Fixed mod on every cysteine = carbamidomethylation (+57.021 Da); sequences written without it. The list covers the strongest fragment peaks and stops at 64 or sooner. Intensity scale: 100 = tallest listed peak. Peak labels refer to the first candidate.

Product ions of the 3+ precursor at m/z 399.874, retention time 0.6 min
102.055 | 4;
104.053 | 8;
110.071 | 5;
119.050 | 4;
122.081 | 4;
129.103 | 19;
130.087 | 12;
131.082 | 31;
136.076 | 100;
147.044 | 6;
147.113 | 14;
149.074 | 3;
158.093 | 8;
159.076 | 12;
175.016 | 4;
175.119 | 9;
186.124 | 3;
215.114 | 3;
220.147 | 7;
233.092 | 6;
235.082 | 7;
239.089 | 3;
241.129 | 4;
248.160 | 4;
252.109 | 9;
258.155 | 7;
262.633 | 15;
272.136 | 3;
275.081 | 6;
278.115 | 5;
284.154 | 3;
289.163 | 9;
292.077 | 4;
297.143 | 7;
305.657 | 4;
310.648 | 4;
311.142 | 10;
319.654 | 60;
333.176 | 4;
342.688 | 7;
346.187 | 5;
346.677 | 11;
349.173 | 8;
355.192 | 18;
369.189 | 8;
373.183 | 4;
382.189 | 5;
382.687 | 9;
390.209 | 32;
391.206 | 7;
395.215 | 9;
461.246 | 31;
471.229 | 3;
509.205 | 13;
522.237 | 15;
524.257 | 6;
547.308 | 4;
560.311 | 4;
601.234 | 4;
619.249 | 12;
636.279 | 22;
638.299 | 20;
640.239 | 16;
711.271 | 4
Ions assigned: 102.055 is E immonium, 110.071 is H immonium, 158.093 is y(1)-NH3, 175.119 is y(1), 215.114 is y(2)-NH3, 241.129 is b(2)-NH3, 258.155 is b(2), 262.633 is b(4)^2, 272.136 is y(3)-NH3, 289.163 is y(3), 310.648 is b(5)-H2O^2, 311.142 is b(5)-NH3^2, 319.654 is b(5)^2, 369.189 is b(6)^2, 373.183 is y(4)-NH3, 390.209 is y(4), 395.215 is b(3), 461.246 is y(5), 524.257 is b(4), 560.311 is y(6), 638.299 is b(5)
Likeliest peptide: TRHENVATGGR - 99%
Modifications: none
Chemical formula: C47H80N20O17
Theoretical neutral mass: 1196.6010 Da
Cleavages seen: 8 of 10
Measured neutral mass: 1196.600 Da
Order not shown by the fragments: T1-R2

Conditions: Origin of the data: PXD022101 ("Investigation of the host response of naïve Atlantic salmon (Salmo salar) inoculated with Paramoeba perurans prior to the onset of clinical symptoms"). The sample was prepared from Salmo salar. Conditions of this sample: material: blood serum. Proteins were proteolysed with trypsin. The fragmentation method was HCD, and the measurements were made on Q Exactive.